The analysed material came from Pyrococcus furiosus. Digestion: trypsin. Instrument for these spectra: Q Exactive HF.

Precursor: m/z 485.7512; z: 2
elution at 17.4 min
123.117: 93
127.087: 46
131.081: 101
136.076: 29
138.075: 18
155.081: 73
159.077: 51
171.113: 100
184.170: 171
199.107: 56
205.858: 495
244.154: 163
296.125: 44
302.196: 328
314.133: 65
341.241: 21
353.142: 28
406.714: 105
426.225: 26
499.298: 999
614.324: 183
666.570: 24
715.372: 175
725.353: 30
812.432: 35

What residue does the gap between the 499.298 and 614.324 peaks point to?
Measured gap 115.026 versus residue mass 115.027: a match to aspartate (D).

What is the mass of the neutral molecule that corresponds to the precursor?
It comes to 969.488 Da, via (m/z − 1.00728) × 2.

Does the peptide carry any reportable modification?
None to report.

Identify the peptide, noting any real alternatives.
TGPTDPNLR, probability 99%

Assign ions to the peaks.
{"GP-28 internal": 127.087, "a2": 131.081, "GP internal": 155.081, "b2": 159.077, "PT-28 internal": 171.113, "PT internal": 199.107, "PTD-18 internal": 296.125, "PTD internal": 314.133, "y7^2": 406.714, "y8-18^2": 426.225, "y4": 499.298, "y5": 614.324, "y6": 715.372, "y7": 812.432}